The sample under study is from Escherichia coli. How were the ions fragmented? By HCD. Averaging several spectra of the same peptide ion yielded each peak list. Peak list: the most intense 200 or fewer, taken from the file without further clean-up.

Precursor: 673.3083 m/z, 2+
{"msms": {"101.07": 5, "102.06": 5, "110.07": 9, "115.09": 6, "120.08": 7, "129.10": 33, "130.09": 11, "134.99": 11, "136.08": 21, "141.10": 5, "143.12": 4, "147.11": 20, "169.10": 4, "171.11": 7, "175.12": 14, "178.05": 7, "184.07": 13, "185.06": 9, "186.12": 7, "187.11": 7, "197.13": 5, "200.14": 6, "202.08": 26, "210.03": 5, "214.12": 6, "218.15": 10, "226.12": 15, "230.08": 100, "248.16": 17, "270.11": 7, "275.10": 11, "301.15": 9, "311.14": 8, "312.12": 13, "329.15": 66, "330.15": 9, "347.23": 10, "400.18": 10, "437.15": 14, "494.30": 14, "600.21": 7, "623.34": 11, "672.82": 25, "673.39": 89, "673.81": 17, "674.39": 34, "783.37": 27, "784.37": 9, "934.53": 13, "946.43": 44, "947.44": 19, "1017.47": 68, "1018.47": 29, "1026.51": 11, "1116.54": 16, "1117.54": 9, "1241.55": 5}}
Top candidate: NDVAYC(cam)EFVTK
Reliability: almost certain
Mods: carbamidomethylation on C6 | Chemical formula: C59H88N14O20S | Explained intensity: 65% | Bond coverage: 9 of 10 | Residues whose order the peaks leave open: N1-D2
Annotation:
y(1)	147.11
y(2)	248.16
y(3)	347.23
y(4)	494.30
y(5)	623.34
y(6)	783.37
y(7)	946.43
y(8)	1017.47
y(9)	1116.54
b(2)	230.08
b(3)	329.15
b(4)	400.18
y(1)-H2O	129.10
y(1)-NH3	130.09
b(3)-H2O	311.14
b(3)-NH3	312.12
a(2)	202.08
a(3)	301.15
internal-VA-CO	143.12
internal-VA	171.11
internal-C(cam)EF	437.15
internal-YC(cam)EF	600.21
Imm-E	102.06
Imm-F	120.08
Imm-Y	136.08
b(3) 13C	330.15
y(6) 13C	784.37
y(7) 13C	947.44
y(8) 13C	1018.47
y(9) 13C	1117.54